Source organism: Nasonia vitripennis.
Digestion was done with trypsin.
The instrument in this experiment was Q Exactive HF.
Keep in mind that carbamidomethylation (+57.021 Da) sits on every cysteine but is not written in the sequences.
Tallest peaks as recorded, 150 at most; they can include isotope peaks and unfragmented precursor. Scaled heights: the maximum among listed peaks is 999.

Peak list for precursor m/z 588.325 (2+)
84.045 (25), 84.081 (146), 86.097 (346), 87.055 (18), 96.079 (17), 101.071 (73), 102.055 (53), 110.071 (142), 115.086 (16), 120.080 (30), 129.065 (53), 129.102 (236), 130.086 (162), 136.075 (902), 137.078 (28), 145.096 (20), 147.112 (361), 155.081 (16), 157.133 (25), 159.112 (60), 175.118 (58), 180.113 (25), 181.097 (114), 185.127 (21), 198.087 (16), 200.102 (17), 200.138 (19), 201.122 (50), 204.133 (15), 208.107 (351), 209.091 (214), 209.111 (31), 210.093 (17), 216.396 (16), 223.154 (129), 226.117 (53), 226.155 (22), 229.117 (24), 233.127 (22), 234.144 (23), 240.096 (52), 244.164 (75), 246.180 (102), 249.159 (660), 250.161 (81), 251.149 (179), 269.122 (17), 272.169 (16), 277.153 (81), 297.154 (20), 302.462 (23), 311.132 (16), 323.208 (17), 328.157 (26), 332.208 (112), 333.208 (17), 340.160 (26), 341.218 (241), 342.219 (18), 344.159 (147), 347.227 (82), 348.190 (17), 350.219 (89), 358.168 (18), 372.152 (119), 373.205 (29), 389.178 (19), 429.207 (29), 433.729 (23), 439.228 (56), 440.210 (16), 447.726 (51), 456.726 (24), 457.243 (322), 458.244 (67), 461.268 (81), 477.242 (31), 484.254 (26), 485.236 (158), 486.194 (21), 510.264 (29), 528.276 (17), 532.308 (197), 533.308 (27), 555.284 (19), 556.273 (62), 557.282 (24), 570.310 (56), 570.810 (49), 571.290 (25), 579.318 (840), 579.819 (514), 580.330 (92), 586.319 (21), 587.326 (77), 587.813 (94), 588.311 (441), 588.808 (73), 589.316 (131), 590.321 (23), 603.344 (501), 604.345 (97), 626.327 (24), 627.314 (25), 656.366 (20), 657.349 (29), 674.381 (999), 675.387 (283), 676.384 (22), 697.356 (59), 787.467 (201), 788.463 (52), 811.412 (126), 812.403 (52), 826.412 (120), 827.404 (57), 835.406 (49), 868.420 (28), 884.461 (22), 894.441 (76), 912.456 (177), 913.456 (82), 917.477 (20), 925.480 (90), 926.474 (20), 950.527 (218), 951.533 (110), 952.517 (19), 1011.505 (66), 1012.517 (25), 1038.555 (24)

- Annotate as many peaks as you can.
  y1 +K (147.11); y2 +V (246.18); y3 +T (347.23); y4 +N (461.27); y5 +A (532.31); y6 +A (603.34); y7 +A (674.38); y8 +I (787.47); y9 +Y (950.53); b2 +QP (226.12); b3 +Y (389.18); y1-H2O (129.10); y1-NH3 (130.09); y6-NH3 (586.32); y7-H2O (656.37); y7-NH3 (657.35); b2-H2O (208.11); b2-NH3 (209.09); b3-NH3 (372.15); b4-H2O (484.25); b4-NH3 (485.24); b5-H2O (555.28); b5-NH3 (556.27); b6-H2O (626.33); b6-NH3 (627.31); b7-H2O (697.36); b8-H2O (811.41); b9-H2O (912.46); a1 (101.07); parent-H2O^2+ (579.32); int(IA-CO) (157.13); int(IA) (185.13); int(TV) (201.12); int(YI-CO) (249.16); int(YI) (277.15); int(YIA) (348.19); int(AANT) (358.17); immonium Q-NH3 (84.05); immonium K-NH3 (84.08); immonium L/I (86.10); immonium N (87.06); immonium Y (136.08); immonium Y isotope (137.08); b2-H2O isotope (209.11); b2-NH3 isotope (210.09); int(YI-CO) isotope (250.16); y5 isotope (533.31); parent-H2O^2+ isotope (579.82); y6 isotope (604.35); y7 isotope (675.39); y7 2nd isotope (676.38); b9-H2O isotope (913.46); y9 isotope (951.53)

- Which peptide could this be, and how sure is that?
  #1 QPYIAAANTVK	99%
Probable second peptide in the scan: HLVPCVEPPK [z=2] - y2 (244.16); b2 (251.15); y3 (341.22); b3 (350.22); y7 (826.41); b7 (835.41); y8 (925.48); y9 (1038.56)